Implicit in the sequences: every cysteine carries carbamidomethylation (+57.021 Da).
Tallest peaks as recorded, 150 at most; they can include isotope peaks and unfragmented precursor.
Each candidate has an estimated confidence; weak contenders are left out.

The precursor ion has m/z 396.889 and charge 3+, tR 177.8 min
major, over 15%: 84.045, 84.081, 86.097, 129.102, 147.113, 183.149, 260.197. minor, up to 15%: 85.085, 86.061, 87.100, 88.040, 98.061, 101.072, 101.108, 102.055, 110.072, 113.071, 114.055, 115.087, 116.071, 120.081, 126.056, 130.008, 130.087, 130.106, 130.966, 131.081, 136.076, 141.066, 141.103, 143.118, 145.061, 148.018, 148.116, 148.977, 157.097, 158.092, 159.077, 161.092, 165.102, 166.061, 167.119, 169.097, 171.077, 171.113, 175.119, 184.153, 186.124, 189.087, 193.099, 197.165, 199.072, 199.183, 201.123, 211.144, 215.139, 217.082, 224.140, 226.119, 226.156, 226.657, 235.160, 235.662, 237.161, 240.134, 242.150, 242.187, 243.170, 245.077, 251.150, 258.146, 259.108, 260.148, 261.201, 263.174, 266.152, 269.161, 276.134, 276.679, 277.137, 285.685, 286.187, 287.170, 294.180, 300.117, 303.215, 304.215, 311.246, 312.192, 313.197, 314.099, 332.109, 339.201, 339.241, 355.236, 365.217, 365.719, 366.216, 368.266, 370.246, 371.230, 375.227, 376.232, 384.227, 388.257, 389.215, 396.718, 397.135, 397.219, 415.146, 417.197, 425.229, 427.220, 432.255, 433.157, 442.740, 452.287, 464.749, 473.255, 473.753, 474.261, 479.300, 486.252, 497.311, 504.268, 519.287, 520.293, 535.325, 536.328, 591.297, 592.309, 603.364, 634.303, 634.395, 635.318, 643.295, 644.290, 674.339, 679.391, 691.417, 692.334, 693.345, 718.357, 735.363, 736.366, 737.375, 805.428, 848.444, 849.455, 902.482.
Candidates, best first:
* TGKPITSEDIK (almost certain)
Modified residues: none | Molecular formula: C51H89N13O19 | Explained intensity: 55% | Organism: Felis catus | Neutral mass: 1187.645 Da | Residues the ladder does not order: T1-G2
Labelled peaks: 84.045 E-H2O immonium, 84.081 K-NH3 immonium, 85.085 K-NH3 immonium iso1, 86.097 L/I immonium, 87.100 L/I immonium iso1, 88.040 D immonium, 101.108 K immonium, 102.055 E immonium, 129.102 y1-H2O, 130.087 y1-NH3, 130.106 y1-H2O iso1, 131.081 a2, 141.066 b2-H2O, 147.113 y1, 148.116 y1 iso1, 159.077 b2, 242.187 y2-H2O, 243.170 y2-NH3, 260.197 y2, 261.201 y2 iso1, 269.161 b3-H2O, 287.170 b3, 294.180 int(PIT-H2O), 312.192 int(PIT), 313.197 int(PIT) iso1, 314.099 int(SED-H2O), 332.109 int(SED), 339.241 int(KPI), 375.227 y3, 376.232 y3 iso1, 384.227 b4, 433.157 int(TSED), 442.740 y8-H2O 2+, 479.300 b5-H2O, 486.252 y4-H2O, 497.311 b5, 504.268 y4, 591.297 y5, 643.295 int(PITSED), 674.339 y6-H2O, 692.334 y6, 805.428 y7, 902.482 y8

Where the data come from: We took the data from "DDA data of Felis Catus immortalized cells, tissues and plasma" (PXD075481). Sampled organism(s): Felis catus. Experimental condition: material: brain tissue; health: healthy. Digest: trypsin. Measured on Q Exactive HF (HCD).